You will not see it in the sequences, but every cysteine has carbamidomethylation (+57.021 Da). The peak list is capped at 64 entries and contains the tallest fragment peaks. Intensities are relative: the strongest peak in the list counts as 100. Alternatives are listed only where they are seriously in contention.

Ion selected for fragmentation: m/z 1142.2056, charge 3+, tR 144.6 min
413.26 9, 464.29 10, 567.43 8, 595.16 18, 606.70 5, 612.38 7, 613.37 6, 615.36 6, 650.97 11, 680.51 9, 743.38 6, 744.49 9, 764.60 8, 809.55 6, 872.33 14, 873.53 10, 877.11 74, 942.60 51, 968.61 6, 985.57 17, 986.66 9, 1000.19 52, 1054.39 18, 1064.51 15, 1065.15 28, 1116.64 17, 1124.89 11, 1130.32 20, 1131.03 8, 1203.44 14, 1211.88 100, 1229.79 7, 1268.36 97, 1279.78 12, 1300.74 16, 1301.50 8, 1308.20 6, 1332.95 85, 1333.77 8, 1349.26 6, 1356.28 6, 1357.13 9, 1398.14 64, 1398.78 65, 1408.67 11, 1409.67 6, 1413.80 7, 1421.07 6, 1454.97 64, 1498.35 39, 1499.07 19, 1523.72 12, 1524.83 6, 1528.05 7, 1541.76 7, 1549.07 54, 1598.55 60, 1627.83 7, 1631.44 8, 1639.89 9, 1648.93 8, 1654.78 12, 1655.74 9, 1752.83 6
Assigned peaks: b(4)-NH3+ at 413.26, y(4)+ at 567.43, b(6)-H2O+ at 612.38, y(9)++ at 615.36, y(10)++ at 650.97, y(5)+ at 680.51, b(7)-H2O+ at 743.38, b(7)-NH3+ at 744.49, y(12)++ or y(18)+++ at 764.60, y(6)+ at 809.55, b(8)-H2O+ at 872.33, y(14)++ at 877.11, y(15)++ at 942.60, b(9)-H2O+ at 985.57, b(9)-H2O+ isotope at 986.66, y(16)++ at 1000.19, y(17)++ at 1064.51, b(10)-H2O+ at 1116.64, y(19)++ at 1211.88, y(9)+ at 1229.79, y(20)++ at 1268.36, y(10)+ at 1300.74, y(21)++ at 1332.95, y(22)++ at 1398.14, b(12)-H2O+ at 1408.67, y(11)+ at 1413.80, y(23)++ at 1454.97, y(24)++ at 1498.35, b(13)-H2O+ at 1523.72, b(13)-H2O+ isotope at 1524.83, b(13)+ at 1541.76, y(25)++ at 1549.07, y(26)++ at 1598.55, b(27)++ or y(27)-H2O++ at 1639.89, y(27)++ at 1648.93, b(14)-H2O+ at 1654.78, y(14)+ at 1752.83
Call: QTVTSLMEIMYEDMPQNLAEQYEIYKEK (confident)
Mods: none; Elemental formula: C150H234N34O51S3; Mass error: +0.7 ppm; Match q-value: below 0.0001; Protein match: Pyruvate dehydrogenase E1 component subunit alpha (pdhA, P60089); Position in protein: 340-367; Protein's organism: Staphylococcus aureus

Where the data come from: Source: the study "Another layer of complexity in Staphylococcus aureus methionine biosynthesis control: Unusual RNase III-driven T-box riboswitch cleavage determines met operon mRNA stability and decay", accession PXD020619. Sampled organism(s): Staphylococcus aureus subsp. aureus str. Newman. Sample conditions: strain: Newman; material: cells; medium: chemically defined medium without methionine; treatment: methionine addition after methionine deprivation; dose: 10 mM methionine; time: 240 min after methionine addition; method: Orbitrap Elite, label-free. Peptides were produced with trypsin as the protease. Precursor fragmentation: CID. Low-resolution MS/MS; allow 0.5 m/z on fragment masses.